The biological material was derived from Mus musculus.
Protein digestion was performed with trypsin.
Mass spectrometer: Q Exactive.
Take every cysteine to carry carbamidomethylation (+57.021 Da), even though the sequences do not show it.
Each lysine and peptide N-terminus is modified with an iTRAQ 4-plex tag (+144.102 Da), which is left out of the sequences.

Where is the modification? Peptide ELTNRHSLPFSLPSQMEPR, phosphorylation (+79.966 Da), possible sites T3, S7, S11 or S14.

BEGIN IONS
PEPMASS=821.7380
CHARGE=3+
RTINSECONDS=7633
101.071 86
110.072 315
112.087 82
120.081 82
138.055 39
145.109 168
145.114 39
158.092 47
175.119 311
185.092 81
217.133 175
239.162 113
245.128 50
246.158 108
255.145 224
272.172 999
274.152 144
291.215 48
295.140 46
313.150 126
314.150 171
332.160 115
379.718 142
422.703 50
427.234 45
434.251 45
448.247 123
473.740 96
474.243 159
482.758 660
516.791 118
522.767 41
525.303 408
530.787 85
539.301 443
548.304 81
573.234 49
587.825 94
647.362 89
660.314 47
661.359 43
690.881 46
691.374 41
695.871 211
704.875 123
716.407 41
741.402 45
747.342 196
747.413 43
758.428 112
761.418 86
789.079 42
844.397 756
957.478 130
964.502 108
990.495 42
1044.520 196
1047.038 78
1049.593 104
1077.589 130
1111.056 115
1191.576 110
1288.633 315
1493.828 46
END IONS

For b5^2 at 379.718, b6^2 at 448.247 and b5 at 758.428, S7 gives a match and placement on T3 gives none. The observation of y9 at 1044.520, y10 at 1191.576 and y11 at 1288.633 is consistent with S7 and inconsistent with S11. Checked against y6 at 747.342, y9 at 1044.520 and y11 at 1288.633: S7 fits, no fit for S14. Modified at S7: ELTNRHS(+79.97)LPFSLPSQMEPR.

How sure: 99%
Peak assignments: 101.07 [imm(Q)] | 110.07 [imm(H)] | 112.09 [imm(R-17)] | 120.08 [imm(F)] | 145.11 [cleaved tag] | 158.09 [y1-17] | 175.12 [y1] | 185.09 [PS internal] | 217.13 [PF-28 internal] | 245.13 [PF internal] | 246.16 [a1] | 255.15 [y2-17] | 272.17 [y2] | 274.15 [b1] | 295.14 [PSQ-18 internal] | 313.15 [PSQ internal] | 314.15 [PFS-18 internal] | 332.16 [PFS internal] | 379.72 [b5^2] | 422.70 [y7^2] | 448.25 [b6^2] | 482.76 [b7-98^2] | 539.30 [b8-98^2] | 573.23 [PSQME internal] | 587.83 [b9-98^2] | 660.31 [y5] | 661.36 [b10-98^2] | 704.88 [b11-98^2] | 741.40 [b5-17] | 747.34 [y6] | 758.43 [b5] | 761.42 [b12-98^2] | 789.08 [prec-98^3] | 844.40 [y7] | 957.48 [y8] | 964.50 [b7-98] | 1044.52 [y9] | 1077.59 [b8-98] | 1191.58 [y10] | 1288.63 [y11]